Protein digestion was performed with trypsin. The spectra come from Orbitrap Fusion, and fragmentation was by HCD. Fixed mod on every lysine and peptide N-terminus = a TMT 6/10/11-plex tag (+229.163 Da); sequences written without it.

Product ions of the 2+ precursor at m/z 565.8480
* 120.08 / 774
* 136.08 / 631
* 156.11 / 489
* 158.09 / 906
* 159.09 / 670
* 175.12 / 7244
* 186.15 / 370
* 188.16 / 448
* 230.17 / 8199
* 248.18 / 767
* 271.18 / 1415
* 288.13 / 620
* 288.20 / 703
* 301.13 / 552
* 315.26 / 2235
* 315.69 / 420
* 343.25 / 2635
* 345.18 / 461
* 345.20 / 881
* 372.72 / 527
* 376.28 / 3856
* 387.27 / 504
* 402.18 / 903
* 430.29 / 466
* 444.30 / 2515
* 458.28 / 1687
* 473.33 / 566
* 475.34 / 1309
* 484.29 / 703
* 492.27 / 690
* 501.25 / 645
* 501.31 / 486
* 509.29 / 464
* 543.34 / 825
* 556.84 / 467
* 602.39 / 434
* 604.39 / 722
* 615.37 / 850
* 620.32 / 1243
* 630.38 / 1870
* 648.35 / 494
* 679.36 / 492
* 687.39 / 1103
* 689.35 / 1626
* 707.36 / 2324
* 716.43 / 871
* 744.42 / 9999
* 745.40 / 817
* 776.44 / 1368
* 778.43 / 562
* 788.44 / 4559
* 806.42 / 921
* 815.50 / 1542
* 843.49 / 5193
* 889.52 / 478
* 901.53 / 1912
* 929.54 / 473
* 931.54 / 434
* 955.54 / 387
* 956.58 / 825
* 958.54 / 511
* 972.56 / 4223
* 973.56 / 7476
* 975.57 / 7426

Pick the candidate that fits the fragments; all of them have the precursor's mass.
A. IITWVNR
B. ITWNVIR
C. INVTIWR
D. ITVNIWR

Option B. Matches among the b and y ions: 4 for A, 12 for B, 4 for C and 6 for D.

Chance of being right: 99%
Annotation: y1 175.12; y2 288.20; y3 387.27; y4 501.31; y5 687.39; y6 788.44; b1 343.25; b2 444.30; b3 630.38; b4 744.42; b5 843.49; b6 956.58; y1-NH3 158.09; y2-NH3 271.18; y4-NH3 484.29; a1 315.26; a3 602.39; a4 716.43; a5 815.50; parent-H2O^2 556.84; int(TW) 288.13; int(WN) 301.13; int(TWN) 402.18; int(TWNV) 501.25; immonium W 159.09; intact tag 230.17